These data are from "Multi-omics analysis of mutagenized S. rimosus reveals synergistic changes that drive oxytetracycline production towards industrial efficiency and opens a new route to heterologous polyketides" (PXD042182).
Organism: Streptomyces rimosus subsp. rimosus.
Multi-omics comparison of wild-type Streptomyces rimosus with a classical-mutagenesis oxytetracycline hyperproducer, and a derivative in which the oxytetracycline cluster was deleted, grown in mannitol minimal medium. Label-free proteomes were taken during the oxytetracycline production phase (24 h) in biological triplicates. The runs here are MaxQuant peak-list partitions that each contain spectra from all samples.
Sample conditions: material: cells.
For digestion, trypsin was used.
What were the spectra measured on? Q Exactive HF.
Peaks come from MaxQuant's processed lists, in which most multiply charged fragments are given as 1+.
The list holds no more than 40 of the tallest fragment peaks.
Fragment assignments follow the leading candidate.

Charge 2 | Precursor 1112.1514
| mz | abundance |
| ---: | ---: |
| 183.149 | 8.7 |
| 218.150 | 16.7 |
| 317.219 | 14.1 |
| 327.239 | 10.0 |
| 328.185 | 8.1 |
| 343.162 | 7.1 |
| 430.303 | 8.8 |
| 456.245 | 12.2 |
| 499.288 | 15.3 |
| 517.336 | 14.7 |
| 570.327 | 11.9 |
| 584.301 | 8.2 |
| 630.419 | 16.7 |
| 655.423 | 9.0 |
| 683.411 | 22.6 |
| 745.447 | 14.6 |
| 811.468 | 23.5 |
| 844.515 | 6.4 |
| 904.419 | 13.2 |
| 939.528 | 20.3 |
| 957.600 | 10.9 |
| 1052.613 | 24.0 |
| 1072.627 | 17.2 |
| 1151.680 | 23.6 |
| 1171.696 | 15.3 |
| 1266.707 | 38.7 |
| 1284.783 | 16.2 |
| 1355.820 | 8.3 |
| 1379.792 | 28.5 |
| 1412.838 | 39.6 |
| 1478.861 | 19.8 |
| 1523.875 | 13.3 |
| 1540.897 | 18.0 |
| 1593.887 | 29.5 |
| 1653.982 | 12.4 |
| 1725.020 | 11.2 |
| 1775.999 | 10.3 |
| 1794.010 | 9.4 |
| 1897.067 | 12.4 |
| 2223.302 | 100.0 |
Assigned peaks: y2 218.150, y3 317.219, b3 327.239, internal-LVD 328.185, internal-VGDA 343.162, y4 430.303, b5 499.288, y5 517.336, b6 570.327, y6 630.419, b7 683.411, y7 745.447, b8 811.468, y8 844.515, b10 939.528, y9 957.600, b11 1052.613, y10 1072.627, b12 1151.680, y11 1171.696, b13 1266.707, y12 1284.783, y13 1355.820, b14 1379.792, y14 1412.838, b15 1478.861, y15-NH3 1523.875, y15 1540.897, b16 1593.887, y16 1653.982, y17 1725.020, b18-H2O 1775.999, b18 1794.010, y19 1897.067, prec 2223.302
Potential peptides:
1. KVVGDALQGALVDLVDLSLVAK (almost certain, 99%)
Mods: none
Elemental formula: C100H175N25O31
Theoretical neutral mass: 2222.2886 Da
Error: -0.2 ppm
Matched intensity: 93%
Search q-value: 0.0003
Precursor neutral mass: 2222.288 Da